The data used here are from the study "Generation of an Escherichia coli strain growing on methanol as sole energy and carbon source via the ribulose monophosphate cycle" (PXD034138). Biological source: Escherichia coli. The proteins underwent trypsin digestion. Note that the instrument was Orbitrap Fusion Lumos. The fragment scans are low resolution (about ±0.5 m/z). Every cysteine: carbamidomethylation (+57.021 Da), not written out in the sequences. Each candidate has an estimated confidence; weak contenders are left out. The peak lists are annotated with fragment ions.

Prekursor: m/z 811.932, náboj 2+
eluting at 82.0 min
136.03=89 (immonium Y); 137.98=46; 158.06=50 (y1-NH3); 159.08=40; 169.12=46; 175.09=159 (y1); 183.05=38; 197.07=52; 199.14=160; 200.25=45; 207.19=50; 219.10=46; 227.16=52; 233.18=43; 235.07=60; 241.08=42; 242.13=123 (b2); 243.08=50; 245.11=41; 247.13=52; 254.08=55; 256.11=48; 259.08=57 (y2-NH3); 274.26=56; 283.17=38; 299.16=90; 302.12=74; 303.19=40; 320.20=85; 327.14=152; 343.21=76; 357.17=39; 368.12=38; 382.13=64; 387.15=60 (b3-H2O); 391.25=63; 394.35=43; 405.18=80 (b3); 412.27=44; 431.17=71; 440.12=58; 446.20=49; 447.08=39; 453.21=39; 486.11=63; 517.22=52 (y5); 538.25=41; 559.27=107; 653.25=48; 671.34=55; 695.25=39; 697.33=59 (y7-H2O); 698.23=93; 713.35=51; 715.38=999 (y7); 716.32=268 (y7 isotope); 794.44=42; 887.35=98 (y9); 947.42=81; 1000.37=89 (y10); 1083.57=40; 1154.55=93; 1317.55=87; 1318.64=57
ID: IKYAM(ox)IGDPTGALTR (99%)
Modified residues: oxidation on M5
Backbone bonds with an ion: 7 of 14
Measured neutral mass: 1621.849 Da
Order taken from the database: I1-K2, A4-M5, G7-D8, P9-T10, G11-T14